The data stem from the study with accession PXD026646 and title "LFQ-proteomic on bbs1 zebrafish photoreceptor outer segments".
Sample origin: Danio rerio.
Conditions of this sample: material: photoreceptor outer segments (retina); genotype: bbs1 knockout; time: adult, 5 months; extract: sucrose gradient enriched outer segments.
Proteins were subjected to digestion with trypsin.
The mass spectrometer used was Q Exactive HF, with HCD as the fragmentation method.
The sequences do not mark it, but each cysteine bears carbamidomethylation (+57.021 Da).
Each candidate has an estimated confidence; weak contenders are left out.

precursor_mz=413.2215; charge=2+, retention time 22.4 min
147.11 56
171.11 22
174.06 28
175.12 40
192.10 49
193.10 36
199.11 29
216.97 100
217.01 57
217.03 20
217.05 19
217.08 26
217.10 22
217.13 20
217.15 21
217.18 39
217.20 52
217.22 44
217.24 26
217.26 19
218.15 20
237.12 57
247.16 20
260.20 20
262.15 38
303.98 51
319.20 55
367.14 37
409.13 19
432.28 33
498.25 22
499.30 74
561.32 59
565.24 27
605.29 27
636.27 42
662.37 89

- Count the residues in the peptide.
  7 residues in total.

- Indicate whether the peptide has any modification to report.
  Nope.

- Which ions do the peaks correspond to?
  y1: 147.11
y2: 218.15
a2: 237.12
y3: 319.20
y4: 432.28
y5: 561.32
y6: 662.37

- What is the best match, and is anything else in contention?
  YTEITAK
How sure: 0.99

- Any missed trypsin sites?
  Zero.